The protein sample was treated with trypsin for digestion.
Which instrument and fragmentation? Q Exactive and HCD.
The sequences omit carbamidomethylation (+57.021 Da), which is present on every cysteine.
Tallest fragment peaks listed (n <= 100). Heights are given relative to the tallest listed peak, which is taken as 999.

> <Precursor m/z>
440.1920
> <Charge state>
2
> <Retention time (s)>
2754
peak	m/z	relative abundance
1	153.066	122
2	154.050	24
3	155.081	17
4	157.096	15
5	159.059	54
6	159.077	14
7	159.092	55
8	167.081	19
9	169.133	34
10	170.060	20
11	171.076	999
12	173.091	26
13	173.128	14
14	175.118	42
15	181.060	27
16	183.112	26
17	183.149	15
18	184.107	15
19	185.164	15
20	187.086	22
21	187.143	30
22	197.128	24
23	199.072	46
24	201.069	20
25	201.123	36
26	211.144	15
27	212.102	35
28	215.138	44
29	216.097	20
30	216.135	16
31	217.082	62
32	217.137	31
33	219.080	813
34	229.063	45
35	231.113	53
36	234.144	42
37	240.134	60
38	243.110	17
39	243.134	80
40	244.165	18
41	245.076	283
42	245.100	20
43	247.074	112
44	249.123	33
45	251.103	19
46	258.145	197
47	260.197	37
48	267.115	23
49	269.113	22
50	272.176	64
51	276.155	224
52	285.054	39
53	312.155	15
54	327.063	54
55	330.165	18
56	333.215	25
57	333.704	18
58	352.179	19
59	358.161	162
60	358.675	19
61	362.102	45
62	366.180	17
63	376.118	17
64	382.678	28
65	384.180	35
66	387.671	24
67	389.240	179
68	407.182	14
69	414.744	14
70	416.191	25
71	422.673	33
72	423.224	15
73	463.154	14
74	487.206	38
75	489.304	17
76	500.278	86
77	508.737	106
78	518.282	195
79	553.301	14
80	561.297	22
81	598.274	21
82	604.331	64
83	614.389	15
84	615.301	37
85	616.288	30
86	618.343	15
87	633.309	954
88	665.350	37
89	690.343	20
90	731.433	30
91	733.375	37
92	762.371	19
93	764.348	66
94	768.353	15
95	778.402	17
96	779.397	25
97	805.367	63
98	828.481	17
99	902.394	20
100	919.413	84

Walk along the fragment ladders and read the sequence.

The neutral mass of the precursor (m/z 440.1920, 2+) is 878.369 Da.

Stepping through the y ions from the C-terminus, beginning from water plus a proton (19.018):
y2 276.155: +257.137 = a gap that could be E + K, or R + T
y3 389.240: +113.085 = L/I
y4 518.282: +129.042 = E
y5 633.309: +115.027 = D
y6 764.348: +131.039 = M
From the last y ion to the intact peptide (MH+): 115.03 = D

Take a proton (1.007) as the start and read the b series from the N-terminus:
b2 247.074: +246.067 = a gap that could be D + M
b3 362.102: +115.028 = D

These singly charged ions give only part of the sequence: DMDEL(257.137 Da). Leu and Ile weigh the same, so both are written L.

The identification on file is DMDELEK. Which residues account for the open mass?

EK accounts for the 257.137 gap (calc. 257.138).
The peptide's calculated mass is 878.369 Da.

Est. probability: 98%
Annotation: y2 276.155 | y3 389.240 | y4 518.282 | y5 633.309 | y6 764.348 | y6^2 382.678 | b2 247.074 | b3 362.102 | y2-H2O 258.145 | y5-H2O 615.301 | y5-NH3 616.288 | b2-H2O 229.063 | a2 219.080 | int EL-CO 215.138 | int DE-CO 217.082 | int EL 243.134 | int DE 245.076 | int DEL 358.161 | int MDE 376.118 | int DELE 487.206